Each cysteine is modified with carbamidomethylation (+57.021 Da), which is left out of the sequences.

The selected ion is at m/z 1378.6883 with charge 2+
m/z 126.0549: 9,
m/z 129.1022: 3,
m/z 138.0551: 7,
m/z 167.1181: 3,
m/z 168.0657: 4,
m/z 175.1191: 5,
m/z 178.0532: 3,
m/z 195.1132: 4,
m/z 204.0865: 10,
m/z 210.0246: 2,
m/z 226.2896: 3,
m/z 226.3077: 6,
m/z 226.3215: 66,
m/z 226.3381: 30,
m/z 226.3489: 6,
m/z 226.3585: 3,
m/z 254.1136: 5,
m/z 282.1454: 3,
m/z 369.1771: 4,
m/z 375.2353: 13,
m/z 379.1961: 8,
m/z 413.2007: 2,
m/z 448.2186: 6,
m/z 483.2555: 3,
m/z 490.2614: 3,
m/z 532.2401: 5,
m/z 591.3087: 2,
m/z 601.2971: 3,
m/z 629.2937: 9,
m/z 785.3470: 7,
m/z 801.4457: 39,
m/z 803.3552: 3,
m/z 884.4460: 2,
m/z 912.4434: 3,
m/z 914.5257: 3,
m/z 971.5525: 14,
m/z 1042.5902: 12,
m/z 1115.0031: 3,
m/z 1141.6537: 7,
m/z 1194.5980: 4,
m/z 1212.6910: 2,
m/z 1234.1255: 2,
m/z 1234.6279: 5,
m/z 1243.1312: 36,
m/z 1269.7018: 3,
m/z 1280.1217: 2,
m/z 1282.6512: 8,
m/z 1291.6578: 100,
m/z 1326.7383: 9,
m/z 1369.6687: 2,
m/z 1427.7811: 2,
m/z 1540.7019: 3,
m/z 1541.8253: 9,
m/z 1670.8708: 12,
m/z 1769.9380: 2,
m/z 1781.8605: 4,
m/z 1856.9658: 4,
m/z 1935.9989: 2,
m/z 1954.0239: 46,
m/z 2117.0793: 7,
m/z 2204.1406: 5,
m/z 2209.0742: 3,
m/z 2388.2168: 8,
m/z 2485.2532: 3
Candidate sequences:
  SSPPPSSYPSVENTGGAVAGLPLTDLSR (0.99)
Molecular formula: C119H190N32O43; Precursor error: -1.6 ppm; Observed mass: 2755.362 Da; Residues whose order the peaks leave open: P5-S7, P22-L23, L26-S27
Identified fragments:
m/z 126.0549: 9 <n/a>,
m/z 129.1022: 3 <n/a>,
m/z 138.0551: 7 <n/a>,
m/z 167.1181: 3 <internal PP-CO>,
m/z 168.0657: 4 <n/a>,
m/z 175.1191: 5 <y1+>,
m/z 178.0532: 3 <n/a>,
m/z 195.1132: 4 <internal PP>,
m/z 204.0865: 10 <n/a>,
m/z 210.0246: 2 <n/a>,
m/z 226.2896: 3 <n/a>,
m/z 226.3077: 6 <n/a>,
m/z 226.3215: 66 <n/a>,
m/z 226.3381: 30 <n/a>,
m/z 226.3489: 6 <n/a>,
m/z 226.3585: 3 <n/a>,
m/z 254.1136: 5 <b3-H2O+>,
m/z 282.1454: 3 <internal SPP>,
m/z 369.1771: 4 <b4+>,
m/z 375.2353: 13 <y3+>,
m/z 379.1961: 8 <internal SPPP>,
m/z 413.2007: 2 <internal PSVE>,
m/z 448.2186: 6 <b5-H2O+>,
m/z 483.2555: 3 <n/a>,
m/z 490.2614: 3 <y4+>,
m/z 532.2401: 5 <internal PPSSY>,
m/z 591.3087: 2 <y5+>,
m/z 601.2971: 3 <n/a>,
m/z 629.2937: 9 <internal PPPSSY>,
m/z 785.3470: 7 <b8-H2O+>,
m/z 801.4457: 39 <y7+>,
m/z 803.3552: 3 <b8+>,
m/z 884.4460: 2 <n/a>,
m/z 912.4434: 3 <n/a>,
m/z 914.5257: 3 <y8+>,
m/z 971.5525: 14 <y9+>,
m/z 1042.5902: 12 <y10+>,
m/z 1115.0031: 3 <n/a>,
m/z 1141.6537: 7 <y11+>,
m/z 1194.5980: 4 <y24++>,
m/z 1212.6910: 2 <y12+>,
m/z 1234.1255: 2 <y25-H2O++>,
m/z 1234.6279: 5 <y25-NH3++>,
m/z 1243.1312: 36 <y25++>,
m/z 1269.7018: 3 <n/a>,
m/z 1280.1217: 2 <n/a>,
m/z 1282.6512: 8 <y26-H2O++>,
m/z 1291.6578: 100 <y26++>,
m/z 1326.7383: 9 <y14+>,
m/z 1369.6687: 2 <n/a>,
m/z 1427.7811: 2 <y15+>,
m/z 1540.7019: 3 <n/a>,
m/z 1541.8253: 9 <y16+>,
m/z 1670.8708: 12 <y17+>,
m/z 1769.9380: 2 <y18+>,
m/z 1781.8605: 4 <n/a>,
m/z 1856.9658: 4 <y19+>,
m/z 1935.9989: 2 <y20-H2O+>,
m/z 1954.0239: 46 <y20+>,
m/z 2117.0793: 7 <y21+>,
m/z 2204.1406: 5 <n/a>,
m/z 2209.0742: 3 <n/a>,
m/z 2388.2168: 8 <y24+>,
m/z 2485.2532: 3 <y25+>

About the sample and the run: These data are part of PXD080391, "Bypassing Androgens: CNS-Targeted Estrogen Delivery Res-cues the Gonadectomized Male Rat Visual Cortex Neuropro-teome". Taxonomy: Rattus norvegicus. The study asks how androgen deprivation by orchiectomy changes the visual cortex proteome of male Brown Norway rats. It also tests whether brain-targeted estradiol delivery from DHED prodrug eye drops reverses these changes. The discovery comparison is intact (naive) versus orchiectomized rats, n=5 each; a second set compares orchiectomized rats given DHED or vehicle eye drops for 21 days. Visual cortex homogenized in 8 M urea, reduced, alkylated, trypsin digested, C18 cleanup; nanoLC on PepMap Neo C18 with Orbitrap Exploris 480, positive mode, DDA (90 min gradient) and DIA (60 min, variable 8 m/z windows). Sample conditions: strain: Brown Norway; material: visual cortex. Digestion was done with trypsin. Note that the instrument was Orbitrap Exploris 480.